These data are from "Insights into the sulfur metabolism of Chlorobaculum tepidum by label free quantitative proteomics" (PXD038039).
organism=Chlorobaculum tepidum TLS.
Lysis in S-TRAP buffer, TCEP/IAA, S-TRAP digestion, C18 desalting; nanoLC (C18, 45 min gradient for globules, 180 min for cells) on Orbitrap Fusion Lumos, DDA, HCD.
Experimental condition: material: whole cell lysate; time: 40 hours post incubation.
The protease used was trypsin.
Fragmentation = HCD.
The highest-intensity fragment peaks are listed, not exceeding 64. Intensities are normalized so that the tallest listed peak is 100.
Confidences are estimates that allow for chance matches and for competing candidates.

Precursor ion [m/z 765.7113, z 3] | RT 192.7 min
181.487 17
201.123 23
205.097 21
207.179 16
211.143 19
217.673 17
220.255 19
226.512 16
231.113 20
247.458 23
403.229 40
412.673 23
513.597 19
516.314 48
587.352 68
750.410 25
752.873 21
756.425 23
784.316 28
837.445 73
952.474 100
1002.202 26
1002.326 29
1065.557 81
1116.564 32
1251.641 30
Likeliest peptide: FGESDFTFLSVLDSYALLDR 0.99
Formula: C106H155N23O34 | Theoretical neutral mass: 2294.1107 Da | Share of listed intensity explained: 59% | Backbone bonds with an ion: 9 of 19 | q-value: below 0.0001 | Protein: Methyltransferase type 12 (CT1637, Q8KBZ3) | Position in protein: 42-61 | Taxon: Chlorobaculum tepidum | Neutral mass: 2294.112 Da
Fragment assignments:
int LS 201.123
b2 205.097
y3 403.229
y4 516.314
y5 587.352
y6 750.410
b7 784.316
y7 837.445
y8 952.474
y9 1065.557